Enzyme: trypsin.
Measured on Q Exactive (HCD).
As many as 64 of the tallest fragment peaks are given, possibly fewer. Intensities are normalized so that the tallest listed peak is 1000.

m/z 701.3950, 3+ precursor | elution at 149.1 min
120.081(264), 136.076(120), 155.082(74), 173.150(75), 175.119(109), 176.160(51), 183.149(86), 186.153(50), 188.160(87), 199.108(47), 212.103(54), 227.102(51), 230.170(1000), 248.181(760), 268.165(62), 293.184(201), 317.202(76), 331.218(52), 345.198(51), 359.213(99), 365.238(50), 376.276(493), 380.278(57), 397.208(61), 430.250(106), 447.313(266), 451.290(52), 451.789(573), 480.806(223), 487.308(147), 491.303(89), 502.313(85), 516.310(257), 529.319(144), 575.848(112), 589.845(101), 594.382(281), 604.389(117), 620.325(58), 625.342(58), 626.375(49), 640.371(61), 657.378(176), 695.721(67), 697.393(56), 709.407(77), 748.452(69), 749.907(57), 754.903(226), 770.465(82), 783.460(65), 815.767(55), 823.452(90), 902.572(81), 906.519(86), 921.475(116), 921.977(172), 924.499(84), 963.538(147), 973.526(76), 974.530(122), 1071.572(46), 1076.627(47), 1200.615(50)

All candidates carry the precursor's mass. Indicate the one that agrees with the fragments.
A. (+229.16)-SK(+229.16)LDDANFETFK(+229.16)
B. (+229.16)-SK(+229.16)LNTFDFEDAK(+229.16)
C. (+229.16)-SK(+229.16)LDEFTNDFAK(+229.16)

The answer is C, (+229.16)-SK(+229.16)LDEFTNDFAK(+229.16). b and y ions with a match: 5 for A, 4 for B and 16 for C.

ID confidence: confident, 99%
Marked peaks: imm(F) (120.081) | cleaved tag (230.170) | b1 (317.202) | y1 (376.276) | y2 (447.313) | b4++ (451.789) | b5++ (516.310) | b6++ (589.845) | y3 (594.382) | b7++ (640.371) | precursor-NH3+++ (695.721) | b8++ (697.393) | y4 (709.407) | b9++ (754.903) | y5 (823.452) | b4 (902.572) | y6 (924.499) | y7 (1071.572) | y8 (1200.615)